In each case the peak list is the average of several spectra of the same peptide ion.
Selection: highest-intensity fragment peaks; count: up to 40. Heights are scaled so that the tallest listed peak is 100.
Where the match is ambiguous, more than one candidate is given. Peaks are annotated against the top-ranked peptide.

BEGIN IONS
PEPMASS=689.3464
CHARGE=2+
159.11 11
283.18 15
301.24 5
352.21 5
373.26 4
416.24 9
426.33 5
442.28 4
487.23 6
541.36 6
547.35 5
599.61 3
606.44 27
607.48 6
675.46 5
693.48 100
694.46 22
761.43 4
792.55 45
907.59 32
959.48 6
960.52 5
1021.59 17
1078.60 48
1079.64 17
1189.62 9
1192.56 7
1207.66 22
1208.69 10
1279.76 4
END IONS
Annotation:
b_3-NH3	283.18
y_6	606.44
y_6 M+1	607.48
y_7-H2O	675.46
y_7	693.48
y_7 M+1	694.46
y_8	792.55
y_9	907.59
b_10	960.52
y_10	1021.59
y_11	1078.60
y_11 M+1	1079.64
y_12-H2O	1189.62
y_12	1207.66
y_12 M+1	1208.69
Candidate: VAEGNDVSSTGITK
Confidence: near certain, 99%
Modified residues: none; Chemical formula: C56H96N16O24; Monoisotopic mass: 1376.6783 Da; Residues whose order the peaks leave open: V1-A2, S9-T10, G11-K14

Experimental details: Species of origin: Zea mays. Frag. method: HCD. Fragments were measured at unit resolution, so match them within 0.5 m/z.